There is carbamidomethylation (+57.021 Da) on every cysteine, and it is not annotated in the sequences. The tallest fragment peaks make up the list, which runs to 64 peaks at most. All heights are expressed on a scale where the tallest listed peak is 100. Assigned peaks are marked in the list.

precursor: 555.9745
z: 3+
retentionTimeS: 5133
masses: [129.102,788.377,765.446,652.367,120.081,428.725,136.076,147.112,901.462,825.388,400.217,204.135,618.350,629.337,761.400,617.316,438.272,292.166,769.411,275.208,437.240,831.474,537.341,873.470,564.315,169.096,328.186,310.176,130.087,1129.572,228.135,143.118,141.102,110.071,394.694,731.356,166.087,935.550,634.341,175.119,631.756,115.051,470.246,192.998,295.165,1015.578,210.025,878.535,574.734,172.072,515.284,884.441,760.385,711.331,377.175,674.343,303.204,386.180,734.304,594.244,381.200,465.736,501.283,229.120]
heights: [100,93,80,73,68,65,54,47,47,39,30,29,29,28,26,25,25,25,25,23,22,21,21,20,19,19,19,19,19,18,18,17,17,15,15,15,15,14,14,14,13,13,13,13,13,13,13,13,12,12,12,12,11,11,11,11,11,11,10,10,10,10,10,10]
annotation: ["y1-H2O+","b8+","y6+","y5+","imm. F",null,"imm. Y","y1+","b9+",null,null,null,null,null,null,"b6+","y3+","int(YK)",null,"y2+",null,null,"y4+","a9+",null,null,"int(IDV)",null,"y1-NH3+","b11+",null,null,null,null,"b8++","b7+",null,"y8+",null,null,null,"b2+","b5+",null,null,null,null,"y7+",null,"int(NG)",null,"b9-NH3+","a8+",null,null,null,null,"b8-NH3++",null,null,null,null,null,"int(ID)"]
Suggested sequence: GGARQFNGLIDVYKK
Confidence in the match: 99%
Modified residues: none | Calculated mass: 1664.8998 Da | Precursor mass error: +1.1 ppm | Explained intensity: 57% | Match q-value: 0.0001 | Precursor neutral mass: 1664.902 Da

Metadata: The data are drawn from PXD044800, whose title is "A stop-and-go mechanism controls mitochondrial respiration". Organism of origin: Saccharomyces cerevisiae. Conditions of this sample: material: mitochondria. Digest: trypsin. Instrument: Orbitrap Exploris 480.